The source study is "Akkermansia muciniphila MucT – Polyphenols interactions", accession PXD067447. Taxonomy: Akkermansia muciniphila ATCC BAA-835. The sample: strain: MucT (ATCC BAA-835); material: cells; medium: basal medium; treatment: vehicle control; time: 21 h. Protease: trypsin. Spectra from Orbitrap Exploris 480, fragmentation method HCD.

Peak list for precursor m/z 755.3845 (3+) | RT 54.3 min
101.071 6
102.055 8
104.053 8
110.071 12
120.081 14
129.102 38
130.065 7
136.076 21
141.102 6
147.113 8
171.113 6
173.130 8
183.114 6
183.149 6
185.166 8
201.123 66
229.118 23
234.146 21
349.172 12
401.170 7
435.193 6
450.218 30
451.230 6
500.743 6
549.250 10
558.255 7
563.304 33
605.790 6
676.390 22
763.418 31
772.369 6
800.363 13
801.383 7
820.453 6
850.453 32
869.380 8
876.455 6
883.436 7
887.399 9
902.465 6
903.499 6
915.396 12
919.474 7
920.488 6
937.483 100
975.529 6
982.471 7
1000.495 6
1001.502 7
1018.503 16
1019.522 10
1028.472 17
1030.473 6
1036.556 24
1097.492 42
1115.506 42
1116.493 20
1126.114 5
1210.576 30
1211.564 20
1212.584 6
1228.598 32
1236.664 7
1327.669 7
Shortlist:
* DLGDVYHDISLVSSSLLTDSK (99%)
Modified residues: none
Calculated monoisotopic mass: 2263.1220 Da
Error: +4.3 ppm
Explained intensity: 76%
Bonds covered: 16 of 20
Protein match: Verru_Chthon cassette protein A (Amuc_0172, B2ULX2)
Protein's organism: Akkermansia muciniphila
Observed mass: 2263.132 Da
Assigned peaks: 147.113 (y(1) +K) | 234.146 (y(2) +S) | 349.172 (y(3) +D) | 450.218 (y(4) +T) | 563.304 (y(5) +L) | 676.390 (y(6) +L) | 763.418 (y(7) +S) | 850.453 (y(8) +S) | 937.483 (y(9) +S) | 1036.556 (y(10) +V) | 1236.664 (y(12) +SL) | 1018.503 (y(19) 2+) | 229.118 (b(2) +DL) | 401.170 (b(4) +GD) | 800.363 (b(7) +VYH) | 915.396 (b(8) +D) | 1028.472 (b(9) +I) | 1115.506 (b(10) +S) | 558.255 (b(10) 2+) | 1228.598 (b(11) +L) | 1327.669 (b(12) +V) | 129.102 (y(1)-H2O) | 919.474 (y(9)-H2O) | 1019.522 (y(10)-NH3) | 1097.492 (b(10)-H2O) | 549.250 (b(10)-H2O 2+) | 1210.576 (b(11)-H2O) | 605.790 (b(11)-H2O 2+) | 201.123 (a(2)) | 772.369 (a(7)) | 171.113 (internal LG) | 110.071 (imm(H)) | 136.076 (imm(Y))